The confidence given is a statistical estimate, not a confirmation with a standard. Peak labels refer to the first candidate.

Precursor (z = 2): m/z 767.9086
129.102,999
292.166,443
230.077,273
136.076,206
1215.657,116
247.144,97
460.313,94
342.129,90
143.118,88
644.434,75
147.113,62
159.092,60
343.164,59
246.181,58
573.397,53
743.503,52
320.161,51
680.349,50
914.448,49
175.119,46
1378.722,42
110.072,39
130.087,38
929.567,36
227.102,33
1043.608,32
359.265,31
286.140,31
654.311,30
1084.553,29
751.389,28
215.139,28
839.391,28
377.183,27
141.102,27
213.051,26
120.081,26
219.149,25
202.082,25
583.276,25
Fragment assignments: a1+ = 129.10 | y1-NH3+ = 130.09 | immonium Y = 136.08 | y1+ = 147.11 | DN-CO internal = 202.08 | LT internal = 215.14 | DN internal = 230.08 | y2+ = 246.18 | GEV internal = 286.14 | a2+ = 292.17 | b2+ = 320.16 | y3+ = 359.27 | b3+ = 377.18 | y4+ = 460.31 | y5+ = 573.40 | y6+ = 644.43 | y7+ = 743.50 | y9+ = 929.57 | y10+ = 1043.61 | y12+ = 1215.66 | y13+ = 1378.72
Likeliest peptide: [+57.0215]-VYGDNGEVALTLVK [strong]
Modified residues: carbamidomethylation on the N-terminus | Elemental formula: C68H111N17O23 | Precursor error: -0.8 ppm | Matched intensity: 76% | Cleavages seen: 12 of 13 | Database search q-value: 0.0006 | Protein: Na(+)-translocating NADH-quinone reductase subunit C (nqrC, A0A177NBD5) | Residues: 222-235 | Observed mass: 1533.803 Da

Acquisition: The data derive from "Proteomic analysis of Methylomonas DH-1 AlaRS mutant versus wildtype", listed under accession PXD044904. The analysed material came from Methylomonas sp. Recorded for this sample: strain: DH-1; material: cells; medium: nitrate mineral salts medium with 20% methane. For digestion, trypsin was used. Spectra were recorded on Q Exactive Plus using HCD fragmentation.